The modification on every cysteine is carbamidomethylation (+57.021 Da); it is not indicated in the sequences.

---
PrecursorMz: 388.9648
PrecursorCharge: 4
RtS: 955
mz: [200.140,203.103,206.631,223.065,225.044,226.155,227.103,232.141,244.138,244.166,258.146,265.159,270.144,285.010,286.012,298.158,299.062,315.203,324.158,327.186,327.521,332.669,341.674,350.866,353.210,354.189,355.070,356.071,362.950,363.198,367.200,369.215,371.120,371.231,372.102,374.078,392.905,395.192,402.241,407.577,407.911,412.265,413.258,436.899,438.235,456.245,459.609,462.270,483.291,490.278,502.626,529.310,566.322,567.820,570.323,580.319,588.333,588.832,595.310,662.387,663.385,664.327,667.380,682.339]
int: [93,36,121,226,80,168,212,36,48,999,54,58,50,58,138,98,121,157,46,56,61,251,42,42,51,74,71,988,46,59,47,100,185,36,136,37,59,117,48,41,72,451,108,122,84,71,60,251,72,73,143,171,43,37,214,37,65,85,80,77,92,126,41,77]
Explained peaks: no assignments
Likeliest peptide: no reliable match
Precursor neutral mass: 1551.830 Da

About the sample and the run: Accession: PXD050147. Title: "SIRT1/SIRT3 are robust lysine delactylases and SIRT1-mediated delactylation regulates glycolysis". The sample derives from Homo sapiens. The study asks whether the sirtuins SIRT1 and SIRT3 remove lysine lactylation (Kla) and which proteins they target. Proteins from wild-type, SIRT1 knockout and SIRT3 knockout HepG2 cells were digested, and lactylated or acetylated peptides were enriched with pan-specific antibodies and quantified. Experimental condition: strain: HepG2; material: cells; health: hepatoblastoma; genotype: SIRT1 knockout; extract: lysine lactylation peptide enrichment (pan anti-Kla). Proteolysis: trypsin. The spectra come from Q Exactive HF, and fragmentation was by HCD.